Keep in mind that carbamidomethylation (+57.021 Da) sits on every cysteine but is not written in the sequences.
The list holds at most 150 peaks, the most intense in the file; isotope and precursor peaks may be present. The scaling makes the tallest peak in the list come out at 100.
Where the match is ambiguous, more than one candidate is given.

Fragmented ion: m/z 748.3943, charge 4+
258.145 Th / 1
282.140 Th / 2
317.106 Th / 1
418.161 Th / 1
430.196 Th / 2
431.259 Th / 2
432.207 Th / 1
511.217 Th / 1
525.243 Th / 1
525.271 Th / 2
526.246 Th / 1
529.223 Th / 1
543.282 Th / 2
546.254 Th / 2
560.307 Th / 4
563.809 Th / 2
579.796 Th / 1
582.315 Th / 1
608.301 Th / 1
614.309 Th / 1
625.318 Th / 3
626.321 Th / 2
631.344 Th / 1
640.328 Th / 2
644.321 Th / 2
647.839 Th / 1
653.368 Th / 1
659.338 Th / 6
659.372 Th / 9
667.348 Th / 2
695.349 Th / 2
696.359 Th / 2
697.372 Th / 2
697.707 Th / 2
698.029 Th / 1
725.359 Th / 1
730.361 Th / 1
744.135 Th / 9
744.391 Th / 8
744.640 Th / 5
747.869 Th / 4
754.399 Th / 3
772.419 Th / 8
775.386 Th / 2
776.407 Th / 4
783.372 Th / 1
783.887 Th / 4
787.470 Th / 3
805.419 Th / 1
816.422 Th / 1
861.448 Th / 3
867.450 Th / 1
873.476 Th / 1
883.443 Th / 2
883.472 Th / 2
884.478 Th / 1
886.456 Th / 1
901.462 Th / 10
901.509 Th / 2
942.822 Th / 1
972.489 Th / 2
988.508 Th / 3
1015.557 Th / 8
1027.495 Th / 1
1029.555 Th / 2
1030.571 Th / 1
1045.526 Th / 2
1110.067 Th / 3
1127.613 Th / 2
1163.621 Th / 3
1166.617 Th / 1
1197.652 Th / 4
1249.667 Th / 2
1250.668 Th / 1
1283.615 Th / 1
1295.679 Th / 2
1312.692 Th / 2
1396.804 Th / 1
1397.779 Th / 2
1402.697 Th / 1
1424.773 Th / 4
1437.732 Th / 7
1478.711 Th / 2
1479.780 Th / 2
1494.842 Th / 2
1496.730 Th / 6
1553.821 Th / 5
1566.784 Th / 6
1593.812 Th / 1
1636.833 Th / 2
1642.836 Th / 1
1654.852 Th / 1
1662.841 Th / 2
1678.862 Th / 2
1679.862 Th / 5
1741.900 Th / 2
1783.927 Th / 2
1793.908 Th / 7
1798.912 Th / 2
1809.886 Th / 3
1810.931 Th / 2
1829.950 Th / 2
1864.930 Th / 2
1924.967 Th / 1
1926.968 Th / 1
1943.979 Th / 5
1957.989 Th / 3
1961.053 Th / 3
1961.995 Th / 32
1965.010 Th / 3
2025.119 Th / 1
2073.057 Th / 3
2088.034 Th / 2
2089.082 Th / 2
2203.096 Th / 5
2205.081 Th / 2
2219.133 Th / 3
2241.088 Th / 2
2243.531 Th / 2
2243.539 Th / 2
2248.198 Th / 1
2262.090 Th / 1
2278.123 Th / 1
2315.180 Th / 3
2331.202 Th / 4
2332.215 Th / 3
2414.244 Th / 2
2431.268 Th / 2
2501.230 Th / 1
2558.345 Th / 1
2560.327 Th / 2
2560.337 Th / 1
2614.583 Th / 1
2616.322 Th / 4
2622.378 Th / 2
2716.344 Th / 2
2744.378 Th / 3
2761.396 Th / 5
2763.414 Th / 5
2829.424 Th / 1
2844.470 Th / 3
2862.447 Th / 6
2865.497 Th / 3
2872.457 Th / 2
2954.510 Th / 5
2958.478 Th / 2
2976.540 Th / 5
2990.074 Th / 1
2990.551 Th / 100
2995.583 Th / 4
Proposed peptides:
* KTSDNILEKPANIETSSFNNKVEGVQK 0.99
Matched intensity: 66%; Protein's organism: Chryseobacterium nematophagum; Measured neutral mass: 2989.548 Da; Stretches of unproven order: S3-D4, S17-F18, G24-V25
Peak annotations: 431.259: y4, 560.307: y5 +E, 659.372: y6 +V, 787.470: y7 +K, 901.509: y8 +N, 1015.557: y9 +N, 1249.667: y11 +SF, 1437.732: y13 +TS, 1566.784: y14 +E, 783.887: y14^2+, 1679.862: y15 +I, 1793.908: y16 +N, 1864.930: y17 +A, 1961.995: y18 +P, 697.372: y19^3+ +K, 2219.133: y20 +E, 1110.067: y20^2+, 2761.396: y25, 2862.447: y26 +T, 432.207: b4, 546.254: b5 +N, 659.338: b6 +I, 772.419: b7 +L, 901.462: b8 +E, 1029.555: b9 +K, 563.809: b10^2+ +P, 1197.652: b11 +A, 1424.773: b13 +NI, 1553.821: b14 +E, 1654.852: b15 +T, 1741.900: b16 +S, 988.508: b18^2+ +SF, 1045.526: b19^2+ +N, 2431.268: b22 +NKV, 2560.327: b23 +E, 2716.344: b25 +GV, 2844.470: b26 +Q, 258.145: y2-17, 543.282: y5-17, 775.386: y14-17^2+, 1662.841: y15-17, 1943.979: y18-18, 972.489: y18-18^2+, 2073.057: y19-17, 2744.378: y25-17, 529.223: b5-17, 754.399: b7-18, 883.443: b8-18, 647.839: b12-17^2+, 1636.833: b15-18, 1810.931: b17-18, 1957.989: b18-18, 2315.180: b21-17, 2414.244: b22-17, 631.344: a6, 744.135: p-17^4+, 2990.551: p, 430.196: int SDNI, 525.271: int PANIE, 697.707: y19^3+ isotope, 744.391: p-17^4+ isotope, 744.640: p-17^4+ 2nd isotope, 1250.668: y11 isotope

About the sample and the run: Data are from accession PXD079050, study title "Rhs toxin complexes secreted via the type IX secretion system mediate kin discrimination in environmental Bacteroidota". The biological source of the sample is Chryseobacterium nematophagum. Recorded for this sample: material: culture supernatant (secreted proteins); time: overnight culture; extract: TCA precipitation. The peptides come from proteins digested with trypsin. Instrument = timsTOF HT.